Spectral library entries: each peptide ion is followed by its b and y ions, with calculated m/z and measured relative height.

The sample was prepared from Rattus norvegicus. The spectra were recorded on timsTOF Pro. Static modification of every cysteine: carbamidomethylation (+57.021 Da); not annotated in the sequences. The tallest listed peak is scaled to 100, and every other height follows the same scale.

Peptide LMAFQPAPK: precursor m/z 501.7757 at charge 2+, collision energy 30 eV
picco 244.166 int. 19 y2
picco 245.132 int. 14 b2
picco 315.203 int. 18 y3
picco 316.169 int. 16 b3
picco 412.255 int. 43 y4
picco 540.314 int. 26 y5
picco 687.382 int. 23 y6
picco 758.420 int. 100 y7
picco 759.386 int. 7 b7
picco 889.460 int. 17 y8

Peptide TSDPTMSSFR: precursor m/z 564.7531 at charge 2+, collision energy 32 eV
picco 304.114 int. 21 b3
picco 322.187 int. 23 y2
picco 401.167 int. 21 b4
picco 409.219 int. 10 y3
picco 496.251 int. 25 y4
picco 502.214 int. 11 b5
picco 627.292 int. 53 y5
picco 633.255 int. 19 b6
picco 728.340 int. 59 y6
picco 825.392 int. 100 y7
picco 940.419 int. 25 y8
picco 1027.451 int. 32 y9

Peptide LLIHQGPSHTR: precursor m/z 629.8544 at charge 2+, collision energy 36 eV
picco 477.318 int. 55 b4
picco 597.310 int. 67 y5
picco 605.377 int. 100 b5
picco 654.332 int. 71 y6
picco 662.398 int. 69 b6
picco 782.390 int. 98 y7
picco 846.483 int. 12 b8
picco 919.449 int. 44 y8
picco 1032.533 int. 43 y9